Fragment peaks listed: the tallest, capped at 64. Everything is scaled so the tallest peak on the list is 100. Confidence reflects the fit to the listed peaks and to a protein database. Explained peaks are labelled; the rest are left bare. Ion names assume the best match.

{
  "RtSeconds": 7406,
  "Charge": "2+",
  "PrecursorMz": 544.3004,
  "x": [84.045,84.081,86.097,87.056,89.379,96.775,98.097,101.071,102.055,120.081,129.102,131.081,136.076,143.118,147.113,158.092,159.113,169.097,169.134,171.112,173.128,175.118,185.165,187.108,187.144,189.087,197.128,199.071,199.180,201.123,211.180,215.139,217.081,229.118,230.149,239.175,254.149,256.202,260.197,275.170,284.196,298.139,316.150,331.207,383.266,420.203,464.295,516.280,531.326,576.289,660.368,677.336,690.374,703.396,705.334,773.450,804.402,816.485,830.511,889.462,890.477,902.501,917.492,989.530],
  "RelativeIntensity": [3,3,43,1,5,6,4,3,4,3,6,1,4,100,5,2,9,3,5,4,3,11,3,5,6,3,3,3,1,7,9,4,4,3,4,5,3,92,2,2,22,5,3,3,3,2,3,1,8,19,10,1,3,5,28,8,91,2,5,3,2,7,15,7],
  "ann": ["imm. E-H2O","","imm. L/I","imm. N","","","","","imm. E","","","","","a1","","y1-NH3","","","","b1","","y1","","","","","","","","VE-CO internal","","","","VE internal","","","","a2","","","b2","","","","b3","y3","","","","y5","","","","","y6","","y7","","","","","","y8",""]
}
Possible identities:
* (cam)-LIVEGVNMR, probability 85%
Mods: carbamidomethylation on the N-terminus
Elemental formula: C46H82N14O14S
Calculated monoisotopic mass: 1086.5856 Da
Bonds covered: 6 of 8
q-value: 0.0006
Observed mass: 1086.586 Da
Order not fixed by the main ion series: G5-V6, N7-M8

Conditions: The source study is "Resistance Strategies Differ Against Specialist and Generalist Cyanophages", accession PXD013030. Experimental condition: organism: Synechococcus; treatment: cyanophage infection. Digestion enzyme: trypsin. The mass spectrometer used was Q Exactive, with HCD as the fragmentation method.